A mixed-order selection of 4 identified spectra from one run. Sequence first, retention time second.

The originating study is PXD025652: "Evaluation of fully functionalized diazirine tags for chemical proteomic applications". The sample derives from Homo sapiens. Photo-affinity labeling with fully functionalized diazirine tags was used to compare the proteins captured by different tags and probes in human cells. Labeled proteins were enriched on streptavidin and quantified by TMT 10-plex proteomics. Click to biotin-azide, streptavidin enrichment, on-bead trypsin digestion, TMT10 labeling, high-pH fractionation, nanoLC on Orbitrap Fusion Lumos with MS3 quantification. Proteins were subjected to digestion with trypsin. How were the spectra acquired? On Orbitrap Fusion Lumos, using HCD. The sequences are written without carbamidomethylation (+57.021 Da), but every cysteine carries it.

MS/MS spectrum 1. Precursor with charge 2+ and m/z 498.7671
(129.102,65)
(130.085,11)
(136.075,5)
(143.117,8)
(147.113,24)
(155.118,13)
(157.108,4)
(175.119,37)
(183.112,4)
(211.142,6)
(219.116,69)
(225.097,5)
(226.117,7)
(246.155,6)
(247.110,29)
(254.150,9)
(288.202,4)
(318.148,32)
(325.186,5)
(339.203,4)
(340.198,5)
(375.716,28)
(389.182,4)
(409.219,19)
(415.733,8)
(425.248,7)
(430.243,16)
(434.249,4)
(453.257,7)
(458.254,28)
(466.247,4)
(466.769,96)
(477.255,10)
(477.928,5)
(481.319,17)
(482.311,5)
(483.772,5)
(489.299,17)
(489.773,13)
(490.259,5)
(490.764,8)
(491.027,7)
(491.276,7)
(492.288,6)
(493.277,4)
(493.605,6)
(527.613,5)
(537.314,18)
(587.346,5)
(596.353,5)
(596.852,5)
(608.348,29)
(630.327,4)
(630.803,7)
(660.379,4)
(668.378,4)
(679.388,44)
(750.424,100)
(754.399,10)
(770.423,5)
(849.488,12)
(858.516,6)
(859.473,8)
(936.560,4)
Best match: M[+15.9949]VAAAKYAR (prob. 99%)
Assigned peaks: 750.424 y7, 466.769 p-CH4SO++, 219.116 a2, 679.388 y6, 175.119 y1, 318.148 b3, 608.348 y5, 247.110 b2, 375.716 y7++, 409.219 y3, 537.314 y4, 849.488 y8, 254.150 b3-CH4SO, 425.248 y8++, 246.155 y2, 136.075 immonium Y, 490.259 p-NH3++, 340.198 y6++, 325.186 b4-CH4SO, 157.108 y1-H2O, 183.112 b2-CH4SO, 389.182 b4
RT (min): 20.7

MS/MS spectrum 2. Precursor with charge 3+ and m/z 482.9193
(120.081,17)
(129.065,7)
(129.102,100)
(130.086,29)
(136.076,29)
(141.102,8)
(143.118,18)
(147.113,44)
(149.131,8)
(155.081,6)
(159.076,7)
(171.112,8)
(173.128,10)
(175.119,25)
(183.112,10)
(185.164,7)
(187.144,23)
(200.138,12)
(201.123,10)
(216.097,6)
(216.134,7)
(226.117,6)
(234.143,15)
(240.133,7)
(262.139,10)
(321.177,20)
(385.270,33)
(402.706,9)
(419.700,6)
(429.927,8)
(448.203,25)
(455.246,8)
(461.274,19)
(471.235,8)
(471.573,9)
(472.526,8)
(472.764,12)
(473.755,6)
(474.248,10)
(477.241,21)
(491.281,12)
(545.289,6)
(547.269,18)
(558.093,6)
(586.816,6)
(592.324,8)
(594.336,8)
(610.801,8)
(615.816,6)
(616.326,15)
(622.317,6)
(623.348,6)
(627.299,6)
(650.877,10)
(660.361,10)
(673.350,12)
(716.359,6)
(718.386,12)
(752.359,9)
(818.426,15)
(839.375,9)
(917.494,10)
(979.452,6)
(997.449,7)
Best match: TNDAKVGTLVGEDK (prob. 99%)
Assigned peaks: 129.102 y1-H2O, 147.113 y1, 130.086 y1-NH3, 448.203 y4, 477.241 p-NH3+++, 547.269 y5, 616.326 y12++, 818.426 y8, 673.350 y13++, 660.361 y6, 917.494 y9, 262.139 y2, 216.097 b2
RT (min): 28.1

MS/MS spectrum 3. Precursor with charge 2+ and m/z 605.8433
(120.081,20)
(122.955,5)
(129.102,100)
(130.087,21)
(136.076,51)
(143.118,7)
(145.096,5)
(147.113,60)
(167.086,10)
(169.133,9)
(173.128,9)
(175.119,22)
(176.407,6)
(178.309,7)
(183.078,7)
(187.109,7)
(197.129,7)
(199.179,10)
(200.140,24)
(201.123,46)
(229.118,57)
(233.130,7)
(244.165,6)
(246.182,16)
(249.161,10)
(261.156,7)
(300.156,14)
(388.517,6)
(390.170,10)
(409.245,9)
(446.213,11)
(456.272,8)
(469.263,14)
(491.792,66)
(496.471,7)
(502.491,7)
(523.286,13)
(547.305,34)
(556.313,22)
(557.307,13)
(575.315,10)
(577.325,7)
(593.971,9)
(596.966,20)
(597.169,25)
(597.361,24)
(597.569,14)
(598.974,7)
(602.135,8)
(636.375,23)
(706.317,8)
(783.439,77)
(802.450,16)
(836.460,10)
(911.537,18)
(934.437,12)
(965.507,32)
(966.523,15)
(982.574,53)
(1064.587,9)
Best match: VEAKFINYVK (prob. 99%)
Assigned peaks: 129.102 y1-H2O, 783.439 y6, 491.792 y8++, 147.113 y1, 229.118 b2, 982.574 y8, 136.076 immonium Y, 201.123 a2, 547.305 y9-H2O++, 965.507 b8, 200.140 internal-AK, 636.375 y5, 556.313 y9++, 130.087 y1-NH3, 120.081 immonium F, 911.537 y7, 246.182 y2, 802.450 b7, 300.156 b3, 557.307 b5-H2O, 523.286 y4, 575.315 b5, 409.245 y3, 1064.587 b9, 456.272 y7++
RT (min): 35.1

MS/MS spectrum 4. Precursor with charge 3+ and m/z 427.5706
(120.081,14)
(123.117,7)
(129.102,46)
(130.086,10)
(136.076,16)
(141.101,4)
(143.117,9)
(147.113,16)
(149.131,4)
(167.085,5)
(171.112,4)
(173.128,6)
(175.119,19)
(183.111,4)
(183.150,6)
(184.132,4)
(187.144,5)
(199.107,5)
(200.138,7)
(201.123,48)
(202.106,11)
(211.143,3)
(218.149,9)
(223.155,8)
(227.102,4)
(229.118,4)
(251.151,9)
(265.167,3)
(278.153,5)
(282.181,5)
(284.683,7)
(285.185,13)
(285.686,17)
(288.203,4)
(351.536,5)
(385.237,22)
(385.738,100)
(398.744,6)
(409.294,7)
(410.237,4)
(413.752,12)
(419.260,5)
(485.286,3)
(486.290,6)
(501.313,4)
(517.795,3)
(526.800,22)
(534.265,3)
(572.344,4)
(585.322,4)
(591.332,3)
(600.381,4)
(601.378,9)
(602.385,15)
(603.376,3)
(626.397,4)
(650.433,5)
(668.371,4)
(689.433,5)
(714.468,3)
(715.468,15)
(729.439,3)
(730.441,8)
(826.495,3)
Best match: DLPEHAVLKMK (prob. 99%)
Assigned peaks: 201.123 a2, 129.102 y1-H2O, 526.800 y9++, 147.113 y1, 413.752 y7++, 130.086 y1-NH3, 601.378 y5-NH3, 351.536 y9+++, 689.433 y6, 278.153 y2, 229.118 b2, 534.265 internal-PEHAV, 517.795 y9-H2O++, 826.495 y7
RT (min): 32.1